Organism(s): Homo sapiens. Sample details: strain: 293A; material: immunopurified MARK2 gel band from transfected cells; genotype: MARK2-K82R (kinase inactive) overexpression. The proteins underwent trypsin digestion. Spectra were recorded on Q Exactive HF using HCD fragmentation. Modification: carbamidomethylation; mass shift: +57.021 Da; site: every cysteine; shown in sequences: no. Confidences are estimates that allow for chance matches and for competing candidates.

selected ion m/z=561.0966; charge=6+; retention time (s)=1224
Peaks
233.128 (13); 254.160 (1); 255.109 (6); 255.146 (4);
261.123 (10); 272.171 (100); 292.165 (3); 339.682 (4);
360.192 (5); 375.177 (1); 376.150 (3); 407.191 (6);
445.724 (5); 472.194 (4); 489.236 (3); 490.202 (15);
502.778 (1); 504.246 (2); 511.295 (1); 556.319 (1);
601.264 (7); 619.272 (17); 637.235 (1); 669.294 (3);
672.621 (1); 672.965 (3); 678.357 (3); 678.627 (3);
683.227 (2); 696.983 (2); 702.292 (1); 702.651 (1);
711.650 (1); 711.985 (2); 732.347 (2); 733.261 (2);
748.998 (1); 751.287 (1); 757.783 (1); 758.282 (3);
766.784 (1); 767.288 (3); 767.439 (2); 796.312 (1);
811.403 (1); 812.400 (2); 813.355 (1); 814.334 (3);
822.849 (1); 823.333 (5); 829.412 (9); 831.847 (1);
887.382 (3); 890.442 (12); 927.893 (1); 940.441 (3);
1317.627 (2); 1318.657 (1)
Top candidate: DRW(+31.99)M(+15.99)NVGHEDDELKPYVEPLPDYKDPR
Reliability: about even
Neutral mass: 3360.536 Da
Annotation:
y2 272.171
int PDYKD 619.272
b3 490.202
int PY-CO 233.128
y7 890.442
int PY 261.123
b2-NH3 255.109
int DYK 407.191
b13²⁺ 823.333
int PYV 360.192
y7²⁺ 445.724
b3-H2O 472.194
y5²⁺ 339.682
y2-NH3 255.146
b13-H2O²⁺ 814.334
b16³⁺ 678.627
b14²⁺ 887.382
b12-NH3²⁺ 758.282
int YK 292.165
int PYVE 489.236
y5 678.357
b5²⁺ 376.150
int PDYK 504.246
b17³⁺ iso1 711.985
b5-H2O 733.261
b12²⁺ 766.784
y2-H2O 254.160
b5 751.287
b12-H2O²⁺ 757.783
b4 637.235
int RW(+31.99) 375.177
b17³⁺ 711.650